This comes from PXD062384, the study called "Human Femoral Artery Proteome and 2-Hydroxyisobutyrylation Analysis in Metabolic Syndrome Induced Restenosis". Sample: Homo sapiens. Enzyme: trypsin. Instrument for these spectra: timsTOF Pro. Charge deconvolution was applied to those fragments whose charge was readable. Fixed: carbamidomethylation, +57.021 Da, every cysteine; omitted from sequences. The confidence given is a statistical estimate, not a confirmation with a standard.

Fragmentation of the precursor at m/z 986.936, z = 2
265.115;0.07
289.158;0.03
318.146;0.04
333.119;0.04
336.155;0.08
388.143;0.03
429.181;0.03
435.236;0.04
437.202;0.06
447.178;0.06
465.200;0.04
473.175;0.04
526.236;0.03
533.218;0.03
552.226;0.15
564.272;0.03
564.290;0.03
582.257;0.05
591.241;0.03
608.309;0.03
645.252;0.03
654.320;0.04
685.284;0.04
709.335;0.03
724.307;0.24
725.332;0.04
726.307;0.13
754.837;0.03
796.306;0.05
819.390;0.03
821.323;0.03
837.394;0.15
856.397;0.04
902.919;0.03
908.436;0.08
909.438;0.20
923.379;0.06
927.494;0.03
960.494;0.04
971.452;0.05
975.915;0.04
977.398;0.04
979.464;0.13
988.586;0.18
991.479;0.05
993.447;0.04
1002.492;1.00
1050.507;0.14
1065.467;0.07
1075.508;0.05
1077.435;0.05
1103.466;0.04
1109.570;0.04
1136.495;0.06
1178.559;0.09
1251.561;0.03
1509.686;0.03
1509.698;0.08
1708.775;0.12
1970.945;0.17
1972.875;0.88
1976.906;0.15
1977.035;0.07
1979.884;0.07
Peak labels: y3 = 435.24 | y4 = 564.27 | y5 = 724.31 | y6 = 837.39 | y7 = 908.44 | y8 = 979.46 | y9 = 1050.51 | y10 = 1178.56 | y14++ = 754.84 | y16 = 1708.78 | b2 = 265.12 | b3 = 336.16 | b4 = 465.20 | b5 = 552.23 | b9 = 923.38 | b11 = 1065.47 | b12 = 1136.50 | y6-H2O = 819.39 | b3-H2O = 318.15 | b6-H2O = 591.24 | b10-NH3 = 977.40 | a4 = 437.20 | parent = 1972.88
Proposed sequence: TYAESGN[Deamidated]AQAAAICEYPR
Confidence: 95%
PTMs: deamidation on N7
Molecular formula: C83H125N23O31S
Calculated mass: 1971.8633 Da
Explained intensity: 45%
Backbone bonds with an ion: 12 of 17
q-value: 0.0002
From protein: Peroxidasin homolog (PXDN, Q92626)
Residues: 209-226
Species: Homo sapiens
Observed mass: 1971.857 Da
Order not shown by the fragments: T1-Y2, G6-A8, Y16-R18